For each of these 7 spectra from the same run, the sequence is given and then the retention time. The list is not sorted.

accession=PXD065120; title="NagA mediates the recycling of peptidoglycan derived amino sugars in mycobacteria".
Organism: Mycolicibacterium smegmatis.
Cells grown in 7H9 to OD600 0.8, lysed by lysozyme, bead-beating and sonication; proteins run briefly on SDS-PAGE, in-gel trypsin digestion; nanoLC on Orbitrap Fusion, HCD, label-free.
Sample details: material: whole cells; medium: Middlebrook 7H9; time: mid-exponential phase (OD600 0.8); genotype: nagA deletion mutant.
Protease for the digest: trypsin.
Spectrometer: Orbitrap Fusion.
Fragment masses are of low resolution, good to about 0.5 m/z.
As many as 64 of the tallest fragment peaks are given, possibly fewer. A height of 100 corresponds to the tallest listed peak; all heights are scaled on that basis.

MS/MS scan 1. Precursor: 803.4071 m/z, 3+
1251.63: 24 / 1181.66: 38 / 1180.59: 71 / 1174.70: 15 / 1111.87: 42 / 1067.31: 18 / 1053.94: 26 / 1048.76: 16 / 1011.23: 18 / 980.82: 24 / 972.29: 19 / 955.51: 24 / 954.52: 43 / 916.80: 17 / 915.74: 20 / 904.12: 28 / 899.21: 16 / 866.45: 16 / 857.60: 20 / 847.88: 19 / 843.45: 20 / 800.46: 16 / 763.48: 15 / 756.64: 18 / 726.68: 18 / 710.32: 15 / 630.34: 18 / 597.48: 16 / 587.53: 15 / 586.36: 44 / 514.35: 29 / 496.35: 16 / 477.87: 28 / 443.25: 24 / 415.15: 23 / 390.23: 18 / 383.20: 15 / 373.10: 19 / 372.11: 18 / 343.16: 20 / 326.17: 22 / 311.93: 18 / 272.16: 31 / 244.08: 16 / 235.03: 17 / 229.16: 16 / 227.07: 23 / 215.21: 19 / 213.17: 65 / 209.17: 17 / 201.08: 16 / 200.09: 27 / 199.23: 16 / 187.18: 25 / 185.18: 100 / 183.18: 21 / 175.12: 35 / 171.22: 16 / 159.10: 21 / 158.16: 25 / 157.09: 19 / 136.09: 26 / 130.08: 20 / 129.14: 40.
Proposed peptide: VILEM[+15.9949]IASFHAPEPGVDWQPR, probability 99%
Fragment annotation:
1251.63: 24 <y11+> / 1181.66: 38 <y10+ 13C> / 1180.59: 71 <y10+> / 1174.70: 15 <?> / 1111.87: 42 <?> / 1067.31: 18 <?> / 1053.94: 26 <?> / 1048.76: 16 <?> / 1011.23: 18 <?> / 980.82: 24 <?> / 972.29: 19 <?> / 955.51: 24 <y8+ 13C> / 954.52: 43 <y8+> / 916.80: 17 <?> / 915.74: 20 <?> / 904.12: 28 <y16++> / 899.21: 16 <?> / 866.45: 16 <?> / 857.60: 20 <?> / 847.88: 19 <y15++> / 843.45: 20 <?> / 800.46: 16 <y6+> / 763.48: 15 <?> / 756.64: 18 <?> / 726.68: 18 <?> / 710.32: 15 <?> / 630.34: 18 <?> / 597.48: 16 <?> / 587.53: 15 <y4+ 13C> / 586.36: 44 <y4+> / 514.35: 29 <?> / 496.35: 16 <?> / 477.87: 28 <y8++> / 443.25: 24 <?> / 415.15: 23 <?> / 390.23: 18 <?> / 383.20: 15 <y3-NH3+> / 373.10: 19 <?> / 372.11: 18 <?> / 343.16: 20 <?> / 326.17: 22 <b3+> / 311.93: 18 <?> / 272.16: 31 <y2+> / 244.08: 16 <?> / 235.03: 17 <?> / 229.16: 16 <?> / 227.07: 23 <?> / 215.21: 19 <?> / 213.17: 65 <b2+> / 209.17: 17 <?> / 201.08: 16 <?> / 200.09: 27 <?> / 199.23: 16 <?> / 187.18: 25 <?> / 185.18: 100 <a2+> / 183.18: 21 <?> / 175.12: 35 <y1+> / 171.22: 16 <?> / 159.10: 21 <Imm-W> / 158.16: 25 <?> / 157.09: 19 <y1-H2O+> / 136.09: 26 <?> / 130.08: 20 <?> / 129.14: 40 <?>.
RT (min): 90.5

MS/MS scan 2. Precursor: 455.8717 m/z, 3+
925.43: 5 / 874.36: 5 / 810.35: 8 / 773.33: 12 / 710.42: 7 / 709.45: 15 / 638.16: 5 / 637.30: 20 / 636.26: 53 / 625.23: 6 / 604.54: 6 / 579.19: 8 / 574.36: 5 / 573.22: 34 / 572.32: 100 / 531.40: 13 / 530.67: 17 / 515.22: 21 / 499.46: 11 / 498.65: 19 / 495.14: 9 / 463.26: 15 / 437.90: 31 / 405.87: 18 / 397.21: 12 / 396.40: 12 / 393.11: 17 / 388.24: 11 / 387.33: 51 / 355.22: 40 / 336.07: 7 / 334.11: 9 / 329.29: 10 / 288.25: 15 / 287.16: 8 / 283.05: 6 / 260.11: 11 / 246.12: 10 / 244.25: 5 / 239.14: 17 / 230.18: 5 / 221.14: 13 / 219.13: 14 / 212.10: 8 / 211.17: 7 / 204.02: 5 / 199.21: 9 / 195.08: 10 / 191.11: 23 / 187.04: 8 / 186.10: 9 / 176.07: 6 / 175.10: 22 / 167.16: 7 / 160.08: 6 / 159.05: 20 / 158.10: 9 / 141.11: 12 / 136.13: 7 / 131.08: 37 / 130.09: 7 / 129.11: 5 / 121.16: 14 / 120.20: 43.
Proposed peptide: GTFADTHGWM[+15.9949]AR, probability 99%
Fragment annotation:
925.43: 5 <?> / 874.36: 5 <y7+> / 810.35: 8 <?> / 773.33: 12 <y6+> / 710.42: 7 <?> / 709.45: 15 <?> / 638.16: 5 <?> / 637.30: 20 <y5+ 13C> / 636.26: 53 <y5+> / 625.23: 6 <?> / 604.54: 6 <y10++> / 579.19: 8 <y4+> / 574.36: 5 <?> / 573.22: 34 <?> / 572.32: 100 <?> / 531.40: 13 <?> / 530.67: 17 <y9++> / 515.22: 21 <?> / 499.46: 11 <?> / 498.65: 19 <?> / 495.14: 9 <y8++> / 463.26: 15 <?> / 437.90: 31 <y7++> / 405.87: 18 <?> / 397.21: 12 <?> / 396.40: 12 <?> / 393.11: 17 <y3+> / 388.24: 11 <?> / 387.33: 51 <y6++> / 355.22: 40 <?> / 336.07: 7 <?> / 334.11: 9 <?> / 329.29: 10 <?> / 288.25: 15 <b6-H2O++ or b3-H2O+> / 287.16: 8 <?> / 283.05: 6 <?> / 260.11: 11 <?> / 246.12: 10 <y2+> / 244.25: 5 <?> / 239.14: 17 <?> / 230.18: 5 <?> / 221.14: 13 <?> / 219.13: 14 <?> / 212.10: 8 <?> / 211.17: 7 <?> / 204.02: 5 <?> / 199.21: 9 <?> / 195.08: 10 <?> / 191.11: 23 <?> / 187.04: 8 <?> / 186.10: 9 <?> / 176.07: 6 <?> / 175.10: 22 <y1+> / 167.16: 7 <?> / 160.08: 6 <?> / 159.05: 20 <?> / 158.10: 9 <y1-NH3+> / 141.11: 12 <b2-H2O+> / 136.13: 7 <?> / 131.08: 37 <a2+> / 130.09: 7 <?> / 129.11: 5 <?> / 121.16: 14 <?> / 120.20: 43 <Imm-F>.
RT (min): 33.0

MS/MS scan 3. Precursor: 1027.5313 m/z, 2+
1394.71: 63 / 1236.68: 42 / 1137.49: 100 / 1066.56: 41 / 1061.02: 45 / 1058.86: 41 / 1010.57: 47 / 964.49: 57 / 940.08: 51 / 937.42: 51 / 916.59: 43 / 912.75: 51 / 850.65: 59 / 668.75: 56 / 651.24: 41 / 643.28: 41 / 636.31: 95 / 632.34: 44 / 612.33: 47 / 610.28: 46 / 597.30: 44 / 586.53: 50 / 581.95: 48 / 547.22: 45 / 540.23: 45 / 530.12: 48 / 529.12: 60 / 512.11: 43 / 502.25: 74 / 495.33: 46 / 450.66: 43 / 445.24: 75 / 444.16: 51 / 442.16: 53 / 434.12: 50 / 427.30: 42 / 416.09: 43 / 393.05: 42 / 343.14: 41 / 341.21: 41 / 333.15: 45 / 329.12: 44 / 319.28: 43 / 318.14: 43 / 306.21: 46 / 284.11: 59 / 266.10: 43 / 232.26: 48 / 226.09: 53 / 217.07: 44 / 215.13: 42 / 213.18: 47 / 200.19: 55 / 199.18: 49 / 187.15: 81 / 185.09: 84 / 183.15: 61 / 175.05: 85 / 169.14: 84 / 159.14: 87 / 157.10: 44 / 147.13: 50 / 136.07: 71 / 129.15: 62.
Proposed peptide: LGFTGALGTVAESVDGVFTGR, probability 99%
Fragment annotation:
1394.71: 63 <y14+> / 1236.68: 42 <y12+> / 1137.49: 100 <y11+> / 1066.56: 41 <y10+> / 1061.02: 45 <?> / 1058.86: 41 <?> / 1010.57: 47 <?> / 964.49: 57 <?> / 940.08: 51 <?> / 937.42: 51 <y9+> / 916.59: 43 <?> / 912.75: 51 <?> / 850.65: 59 <?> / 668.75: 56 <?> / 651.24: 41 <?> / 643.28: 41 <?> / 636.31: 95 <y6+> / 632.34: 44 <?> / 612.33: 47 <?> / 610.28: 46 <?> / 597.30: 44 <?> / 586.53: 50 <?> / 581.95: 48 <?> / 547.22: 45 <b6+> / 540.23: 45 <?> / 530.12: 48 <?> / 529.12: 60 <?> / 512.11: 43 <?> / 502.25: 74 <?> / 495.33: 46 <?> / 450.66: 43 <?> / 445.24: 75 <?> / 444.16: 51 <?> / 442.16: 53 <?> / 434.12: 50 <?> / 427.30: 42 <?> / 416.09: 43 <?> / 393.05: 42 <?> / 343.14: 41 <?> / 341.21: 41 <?> / 333.15: 45 <y3+> / 329.12: 44 <?> / 319.28: 43 <?> / 318.14: 43 <b3+> / 306.21: 46 <?> / 284.11: 59 <?> / 266.10: 43 <?> / 232.26: 48 <?> / 226.09: 53 <?> / 217.07: 44 <?> / 215.13: 42 <?> / 213.18: 47 <?> / 200.19: 55 <?> / 199.18: 49 <?> / 187.15: 81 <?> / 185.09: 84 <?> / 183.15: 61 <?> / 175.05: 85 <y1+> / 169.14: 84 <?> / 159.14: 87 <?> / 157.10: 44 <y1-H2O+> / 147.13: 50 <?> / 136.07: 71 <?> / 129.15: 62 <?>.
RT (min): 106.0

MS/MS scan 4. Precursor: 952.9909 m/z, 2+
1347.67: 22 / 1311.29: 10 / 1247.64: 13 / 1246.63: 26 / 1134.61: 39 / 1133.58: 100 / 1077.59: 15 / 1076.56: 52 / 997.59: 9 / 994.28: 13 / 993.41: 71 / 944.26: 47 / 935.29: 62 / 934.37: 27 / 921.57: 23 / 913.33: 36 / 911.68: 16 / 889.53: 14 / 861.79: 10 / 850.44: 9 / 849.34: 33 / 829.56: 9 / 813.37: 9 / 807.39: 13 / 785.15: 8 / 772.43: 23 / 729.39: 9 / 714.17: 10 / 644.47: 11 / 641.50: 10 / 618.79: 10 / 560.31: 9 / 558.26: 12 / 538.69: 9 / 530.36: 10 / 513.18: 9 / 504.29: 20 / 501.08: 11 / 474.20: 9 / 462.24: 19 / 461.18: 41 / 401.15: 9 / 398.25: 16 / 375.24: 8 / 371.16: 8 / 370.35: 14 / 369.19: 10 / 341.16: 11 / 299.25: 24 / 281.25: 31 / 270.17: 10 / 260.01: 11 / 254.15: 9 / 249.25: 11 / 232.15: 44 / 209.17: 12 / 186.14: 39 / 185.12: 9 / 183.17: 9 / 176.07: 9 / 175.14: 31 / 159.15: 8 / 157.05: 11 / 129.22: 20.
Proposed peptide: GKIVC[+57.0215]TLGPATSTDETVR, probability 99%
Fragment annotation:
1347.67: 22 <y13+> / 1311.29: 10 <?> / 1247.64: 13 <y12+ 13C> / 1246.63: 26 <y12+> / 1134.61: 39 <y11+ 13C> / 1133.58: 100 <y11+> / 1077.59: 15 <y10+ 13C> / 1076.56: 52 <y10+> / 997.59: 9 <b10+> / 994.28: 13 <?> / 993.41: 71 <?> / 944.26: 47 <precursor-H2O++> / 935.29: 62 <?> / 934.37: 27 <?> / 921.57: 23 <?> / 913.33: 36 <?> / 911.68: 16 <?> / 889.53: 14 <?> / 861.79: 10 <?> / 850.44: 9 <?> / 849.34: 33 <?> / 829.56: 9 <b8+> / 813.37: 9 <?> / 807.39: 13 <y7+> / 785.15: 8 <?> / 772.43: 23 <b7+> / 729.39: 9 <?> / 714.17: 10 <?> / 644.47: 11 <?> / 641.50: 10 <?> / 618.79: 10 <?> / 560.31: 9 <?> / 558.26: 12 <b5+> / 538.69: 9 <y10++> / 530.36: 10 <a5+> / 513.18: 9 <?> / 504.29: 20 <y4+> / 501.08: 11 <?> / 474.20: 9 <?> / 462.24: 19 <?> / 461.18: 41 <?> / 401.15: 9 <?> / 398.25: 16 <b4+> / 375.24: 8 <y3+> / 371.16: 8 <?> / 370.35: 14 <a4+> / 369.19: 10 <?> / 341.16: 11 <?> / 299.25: 24 <b3+> / 281.25: 31 <b3-H2O+> / 270.17: 10 <?> / 260.01: 11 <?> / 254.15: 9 <?> / 249.25: 11 <?> / 232.15: 44 <?> / 209.17: 12 <?> / 186.14: 39 <b2+> / 185.12: 9 <?> / 183.17: 9 <?> / 176.07: 9 <?> / 175.14: 31 <y1+> / 159.15: 8 <?> / 157.05: 11 <y1-H2O+> / 129.22: 20 <?>.
RT (min): 36.5

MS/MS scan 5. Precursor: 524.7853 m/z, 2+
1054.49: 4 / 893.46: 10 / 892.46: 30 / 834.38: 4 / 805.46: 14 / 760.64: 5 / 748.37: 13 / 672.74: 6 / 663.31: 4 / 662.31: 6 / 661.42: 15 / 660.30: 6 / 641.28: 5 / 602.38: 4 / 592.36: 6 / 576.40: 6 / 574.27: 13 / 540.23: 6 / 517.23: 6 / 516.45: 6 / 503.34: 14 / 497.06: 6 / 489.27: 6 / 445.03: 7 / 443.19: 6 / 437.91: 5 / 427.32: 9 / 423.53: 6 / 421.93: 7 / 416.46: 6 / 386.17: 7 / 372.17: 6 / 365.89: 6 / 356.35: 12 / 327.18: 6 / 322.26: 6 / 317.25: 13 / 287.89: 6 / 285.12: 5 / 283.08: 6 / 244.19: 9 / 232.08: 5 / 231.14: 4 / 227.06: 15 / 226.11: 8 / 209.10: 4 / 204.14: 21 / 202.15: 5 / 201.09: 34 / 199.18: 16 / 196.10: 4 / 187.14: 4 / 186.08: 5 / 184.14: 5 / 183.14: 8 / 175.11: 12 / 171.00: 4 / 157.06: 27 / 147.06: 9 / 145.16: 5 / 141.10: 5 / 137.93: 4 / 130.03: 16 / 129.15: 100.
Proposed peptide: GVSGSSASVLGK, probability 99%
Fragment annotation:
1054.49: 4 <?> / 893.46: 10 <y10+ 13C> / 892.46: 30 <y10+> / 834.38: 4 <?> / 805.46: 14 <y9+> / 760.64: 5 <?> / 748.37: 13 <y8+> / 672.74: 6 <?> / 663.31: 4 <?> / 662.31: 6 <y7+ 13C> / 661.42: 15 <y7+> / 660.30: 6 <?> / 641.28: 5 <?> / 602.38: 4 <?> / 592.36: 6 <?> / 576.40: 6 <?> / 574.27: 13 <y6+> / 540.23: 6 <?> / 517.23: 6 <?> / 516.45: 6 <?> / 503.34: 14 <y5+> / 497.06: 6 <?> / 489.27: 6 <?> / 445.03: 7 <?> / 443.19: 6 <?> / 437.91: 5 <?> / 427.32: 9 <?> / 423.53: 6 <?> / 421.93: 7 <?> / 416.46: 6 <?> / 386.17: 7 <?> / 372.17: 6 <?> / 365.89: 6 <?> / 356.35: 12 <?> / 327.18: 6 <?> / 322.26: 6 <?> / 317.25: 13 <y3+> / 287.89: 6 <y6++> / 285.12: 5 <?> / 283.08: 6 <b4-H2O+> / 244.19: 9 <b3+> / 232.08: 5 <?> / 231.14: 4 <?> / 227.06: 15 <b3-NH3+> / 226.11: 8 <b3-H2O+> / 209.10: 4 <?> / 204.14: 21 <y2+> / 202.15: 5 <?> / 201.09: 34 <?> / 199.18: 16 <?> / 196.10: 4 <?> / 187.14: 4 <?> / 186.08: 5 <y2-H2O+> / 184.14: 5 <?> / 183.14: 8 <?> / 175.11: 12 <?> / 171.00: 4 <?> / 157.06: 27 <b2+> / 147.06: 9 <y1+> / 145.16: 5 <?> / 141.10: 5 <?> / 137.93: 4 <?> / 130.03: 16 <?> / 129.15: 100 <a2+>.
RT (min): 27.0

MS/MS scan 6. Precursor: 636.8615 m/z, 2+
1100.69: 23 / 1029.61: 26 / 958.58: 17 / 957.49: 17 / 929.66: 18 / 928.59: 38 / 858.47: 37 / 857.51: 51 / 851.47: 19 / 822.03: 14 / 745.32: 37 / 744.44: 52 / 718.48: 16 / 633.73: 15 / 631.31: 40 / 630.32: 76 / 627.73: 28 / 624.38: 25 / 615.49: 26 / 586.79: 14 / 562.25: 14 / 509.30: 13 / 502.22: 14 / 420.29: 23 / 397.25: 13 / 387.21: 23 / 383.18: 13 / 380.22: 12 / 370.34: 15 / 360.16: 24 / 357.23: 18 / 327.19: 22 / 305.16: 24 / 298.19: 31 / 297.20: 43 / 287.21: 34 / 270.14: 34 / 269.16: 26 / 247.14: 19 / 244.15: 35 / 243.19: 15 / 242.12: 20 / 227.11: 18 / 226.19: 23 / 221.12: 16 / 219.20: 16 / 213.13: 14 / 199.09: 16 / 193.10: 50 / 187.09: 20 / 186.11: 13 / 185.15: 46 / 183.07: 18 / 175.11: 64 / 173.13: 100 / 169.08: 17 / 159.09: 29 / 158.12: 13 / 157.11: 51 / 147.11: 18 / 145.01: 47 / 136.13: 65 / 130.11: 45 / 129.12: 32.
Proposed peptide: TAATAIELDVLR, probability 99%
Fragment annotation:
1100.69: 23 <y10+> / 1029.61: 26 <y9+> / 958.58: 17 <?> / 957.49: 17 <a10+> / 929.66: 18 <y8+ 13C> / 928.59: 38 <y8+> / 858.47: 37 <?> / 857.51: 51 <y7+> / 851.47: 19 <?> / 822.03: 14 <?> / 745.32: 37 <?> / 744.44: 52 <y6+> / 718.48: 16 <?> / 633.73: 15 <?> / 631.31: 40 <?> / 630.32: 76 <?> / 627.73: 28 <precursor-H2O++> / 624.38: 25 <?> / 615.49: 26 <y5+> / 586.79: 14 <?> / 562.25: 14 <?> / 509.30: 13 <?> / 502.22: 14 <y4+> / 420.29: 23 <?> / 397.25: 13 <?> / 387.21: 23 <y3+> / 383.18: 13 <?> / 380.22: 12 <?> / 370.34: 15 <?> / 360.16: 24 <?> / 357.23: 18 <?> / 327.19: 22 <b4-H2O+> / 305.16: 24 <?> / 298.19: 31 <?> / 297.20: 43 <?> / 287.21: 34 <?> / 270.14: 34 <y2-H2O+> / 269.16: 26 <?> / 247.14: 19 <?> / 244.15: 35 <b3+> / 243.19: 15 <?> / 242.12: 20 <?> / 227.11: 18 <?> / 226.19: 23 <b3-H2O+> / 221.12: 16 <?> / 219.20: 16 <?> / 213.13: 14 <?> / 199.09: 16 <?> / 193.10: 50 <?> / 187.09: 20 <?> / 186.11: 13 <?> / 185.15: 46 <?> / 183.07: 18 <?> / 175.11: 64 <y1+> / 173.13: 100 <b2+> / 169.08: 17 <?> / 159.09: 29 <?> / 158.12: 13 <?> / 157.11: 51 <y1-H2O+> / 147.11: 18 <?> / 145.01: 47 <a2+> / 136.13: 65 <?> / 130.11: 45 <?> / 129.12: 32 <?>.
RT (min): 73.2

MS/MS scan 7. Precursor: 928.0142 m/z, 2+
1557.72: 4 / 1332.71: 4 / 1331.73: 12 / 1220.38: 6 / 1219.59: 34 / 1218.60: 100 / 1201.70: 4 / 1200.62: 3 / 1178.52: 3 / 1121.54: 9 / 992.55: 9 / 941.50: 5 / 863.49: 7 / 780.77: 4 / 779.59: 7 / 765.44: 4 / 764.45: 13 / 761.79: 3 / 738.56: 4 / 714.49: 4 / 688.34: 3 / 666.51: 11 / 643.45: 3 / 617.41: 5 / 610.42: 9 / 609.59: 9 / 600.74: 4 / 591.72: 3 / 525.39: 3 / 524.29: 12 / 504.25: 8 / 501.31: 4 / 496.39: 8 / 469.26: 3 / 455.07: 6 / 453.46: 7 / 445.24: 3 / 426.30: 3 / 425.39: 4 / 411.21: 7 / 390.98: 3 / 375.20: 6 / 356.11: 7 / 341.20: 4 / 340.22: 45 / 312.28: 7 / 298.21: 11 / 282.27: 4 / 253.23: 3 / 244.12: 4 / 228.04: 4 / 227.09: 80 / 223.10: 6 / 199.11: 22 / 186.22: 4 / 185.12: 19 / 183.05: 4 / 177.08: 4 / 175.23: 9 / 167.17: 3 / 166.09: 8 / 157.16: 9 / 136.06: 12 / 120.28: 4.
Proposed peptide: LAIPELPEEVFIESLR, probability 99%
Fragment annotation:
1557.72: 4 <y13+> / 1332.71: 4 <y11+ 13C> / 1331.73: 12 <y11+> / 1220.38: 6 <?> / 1219.59: 34 <y10+ 13C> / 1218.60: 100 <y10+> / 1201.70: 4 <y10-NH3+> / 1200.62: 3 <y10-H2O+> / 1178.52: 3 <?> / 1121.54: 9 <y9+> / 992.55: 9 <y8+ or b9+> / 941.50: 5 <?> / 863.49: 7 <?> / 780.77: 4 <?> / 779.59: 7 <y13++> / 765.44: 4 <y6+ 13C> / 764.45: 13 <y6+> / 761.79: 3 <?> / 738.56: 4 <?> / 714.49: 4 <?> / 688.34: 3 <?> / 666.51: 11 <y11++> / 643.45: 3 <?> / 617.41: 5 <y5+> / 610.42: 9 <?> / 609.59: 9 <y10++ or a6+> / 600.74: 4 <?> / 591.72: 3 <?> / 525.39: 3 <b5+ 13C> / 524.29: 12 <b5+> / 504.25: 8 <y4+> / 501.31: 4 <?> / 496.39: 8 <a5+> / 469.26: 3 <?> / 455.07: 6 <?> / 453.46: 7 <?> / 445.24: 3 <?> / 426.30: 3 <?> / 425.39: 4 <?> / 411.21: 7 <?> / 390.98: 3 <?> / 375.20: 6 <y3+> / 356.11: 7 <?> / 341.20: 4 <?> / 340.22: 45 <?> / 312.28: 7 <?> / 298.21: 11 <b3+> / 282.27: 4 <?> / 253.23: 3 <?> / 244.12: 4 <?> / 228.04: 4 <?> / 227.09: 80 <?> / 223.10: 6 <?> / 199.11: 22 <?> / 186.22: 4 <?> / 185.12: 19 <b2+> / 183.05: 4 <?> / 177.08: 4 <?> / 175.23: 9 <y1+> / 167.17: 3 <?> / 166.09: 8 <?> / 157.16: 9 <a2+> / 136.06: 12 <?> / 120.28: 4 <?>.
RT (min): 107.4